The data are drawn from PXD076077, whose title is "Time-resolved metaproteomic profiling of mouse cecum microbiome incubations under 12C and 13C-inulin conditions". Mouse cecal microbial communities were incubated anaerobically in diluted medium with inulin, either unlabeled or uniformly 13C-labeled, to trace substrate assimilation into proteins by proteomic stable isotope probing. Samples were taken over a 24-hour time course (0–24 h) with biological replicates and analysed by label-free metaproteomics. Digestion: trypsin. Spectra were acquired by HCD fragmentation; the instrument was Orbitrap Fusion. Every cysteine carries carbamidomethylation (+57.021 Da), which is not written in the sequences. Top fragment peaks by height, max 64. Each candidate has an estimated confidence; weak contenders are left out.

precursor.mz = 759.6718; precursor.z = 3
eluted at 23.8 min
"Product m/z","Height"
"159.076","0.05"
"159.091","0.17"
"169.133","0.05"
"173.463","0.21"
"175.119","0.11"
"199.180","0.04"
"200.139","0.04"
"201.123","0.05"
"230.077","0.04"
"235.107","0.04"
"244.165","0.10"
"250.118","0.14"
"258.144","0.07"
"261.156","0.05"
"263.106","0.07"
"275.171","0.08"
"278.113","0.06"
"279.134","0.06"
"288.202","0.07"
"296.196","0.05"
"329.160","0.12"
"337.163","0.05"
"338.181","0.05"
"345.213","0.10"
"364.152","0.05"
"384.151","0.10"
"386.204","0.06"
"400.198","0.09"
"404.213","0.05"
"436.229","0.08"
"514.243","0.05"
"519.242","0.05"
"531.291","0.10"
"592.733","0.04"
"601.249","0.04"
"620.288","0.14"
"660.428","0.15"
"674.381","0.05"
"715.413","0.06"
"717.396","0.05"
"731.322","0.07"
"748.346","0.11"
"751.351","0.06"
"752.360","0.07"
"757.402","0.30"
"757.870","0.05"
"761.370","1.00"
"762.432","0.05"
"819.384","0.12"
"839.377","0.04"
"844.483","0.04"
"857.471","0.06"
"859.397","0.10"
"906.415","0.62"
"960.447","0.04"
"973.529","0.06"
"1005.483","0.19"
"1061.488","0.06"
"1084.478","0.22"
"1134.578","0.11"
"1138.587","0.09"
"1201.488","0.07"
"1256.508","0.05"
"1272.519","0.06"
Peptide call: AAWANTNNENDAVSAQTDEQK
Probability correct: 99%
Runners-up: none found
PTMs: none | Formula: C92H141N29O39 | Explained intensity: 32% | Order not shown by the fragments: A1-W3, T6-D11, Q20-K21
Assigned peaks:
- immonium W, 159.091
- y2-NH3, 258.144
- y2, 275.171
- b3, 329.160
- y3-H2O, 386.204
- b4, 400.198
- y3, 404.213
- b5, 514.243
- y4, 519.242
- y5, 620.288
- y6-NH3, 731.322
- y6, 748.346
- y7, 819.384
- y8, 906.415
- y9, 1005.483
- b11, 1201.488
- b12, 1272.519